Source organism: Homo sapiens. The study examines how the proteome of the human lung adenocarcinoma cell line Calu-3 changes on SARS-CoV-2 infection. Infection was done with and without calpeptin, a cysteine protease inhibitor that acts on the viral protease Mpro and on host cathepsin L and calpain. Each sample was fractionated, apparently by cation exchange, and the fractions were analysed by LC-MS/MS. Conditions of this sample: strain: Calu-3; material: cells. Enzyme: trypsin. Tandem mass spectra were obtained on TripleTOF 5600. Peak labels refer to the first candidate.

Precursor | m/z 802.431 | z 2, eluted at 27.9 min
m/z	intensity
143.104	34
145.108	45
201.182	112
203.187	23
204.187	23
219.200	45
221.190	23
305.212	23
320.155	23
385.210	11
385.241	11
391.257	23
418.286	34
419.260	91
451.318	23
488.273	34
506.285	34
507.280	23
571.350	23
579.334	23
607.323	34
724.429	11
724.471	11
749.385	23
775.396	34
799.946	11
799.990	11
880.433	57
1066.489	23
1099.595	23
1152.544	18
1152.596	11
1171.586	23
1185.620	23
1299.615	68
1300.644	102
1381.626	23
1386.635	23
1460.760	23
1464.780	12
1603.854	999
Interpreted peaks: 451.32 -> y1 +K[+304.2054], 1185.62 -> y8, 419.26 -> b1 +[+304.2054]-N, 506.29 -> b2 +S, 607.32 -> b3 +T, 880.43 -> b5 +WS, 488.27 -> b2-H2O, 775.40 -> b4-H2O, 391.26 -> a1, 579.33 -> a3, 1603.85 -> p, 305.21 -> whole tag
First choice: [+304.2054]-NSTWSGESK[+304.2054] - 98%
Modified residues: an iTRAQ 8-plex tag on the N-terminus and an iTRAQ 8-plex tag on K9 | Molecular formula: C55[13C]14H110N18[15N]2O23 | Explained intensity: 62% | Bond coverage: 5 of 8 | Protein: Nucleolin (NCL, P19338) | Location: 478-486 | Neutral mass: 1602.847 Da | Stretches of unproven order: W4-S5, G6-S8